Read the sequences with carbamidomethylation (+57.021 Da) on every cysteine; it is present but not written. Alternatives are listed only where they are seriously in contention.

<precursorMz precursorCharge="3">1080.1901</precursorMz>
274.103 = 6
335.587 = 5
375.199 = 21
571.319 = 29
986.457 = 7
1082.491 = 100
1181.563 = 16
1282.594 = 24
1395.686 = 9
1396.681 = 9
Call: LKHDAEEYLGDTVSDAVITVPAYFNDAER
Confidence: toss-up, 60%
Alternative assignments: something unlisted (toss-up, 40%)
Peak labels:
* 1082.491 = y9
* 1282.594 = y11
* 375.199 = y3
* 1181.563 = y10
* 1396.681 = y12 M+1
* 1395.686 = y12
* 986.457 = b8
* 274.103 = internal-GDT

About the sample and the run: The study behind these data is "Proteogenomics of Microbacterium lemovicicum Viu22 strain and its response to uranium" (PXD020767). Taxonomy: Microbacterium sp. LEw-1055. Sample conditions: strain: Viu22. Proteolysis: trypsin. Note that the instrument was Q Exactive HF.